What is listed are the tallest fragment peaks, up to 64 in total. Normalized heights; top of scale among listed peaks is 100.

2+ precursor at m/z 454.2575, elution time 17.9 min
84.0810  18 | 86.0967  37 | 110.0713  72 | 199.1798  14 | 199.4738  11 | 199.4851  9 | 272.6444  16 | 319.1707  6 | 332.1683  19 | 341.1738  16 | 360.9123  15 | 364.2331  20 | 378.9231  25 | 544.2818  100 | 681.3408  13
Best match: LIHPQSGR 90%
Modified residues: none | Formula: C39H66N14O11 | Calculated mass: 906.5035 Da | Mass error: -3.4 ppm | Intensity explained: 80% | Bond coverage: 3 of 7 | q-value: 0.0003 | Order not shown by the fragments: P4-Q5, S6-R8
Interpreted peaks: 86.0967 imm. L/I | 110.0713 imm. H | 199.1798 a2 | 272.6444 y5^2+ | 319.1707 y3 | 332.1683 y6-H2O^2+ | 341.1738 y6^2+ | 364.2331 b3 | 544.2818 y5 | 681.3408 y6

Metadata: Organism(s): Bos taurus. Sample conditions: strain: TBL20 (BL20 infected with Theileria annulata Hissar); material: extracellular vesicles from culture supernatant; treatment: Theileria annulata infection; time: 12 hours conditioning; medium: RPMI with 20% EV-depleted fetal calf serum; extract: ultracentrifugation EV pellet, tryptic digest. The protease used was trypsin. Acquisition instrument: Q Exactive.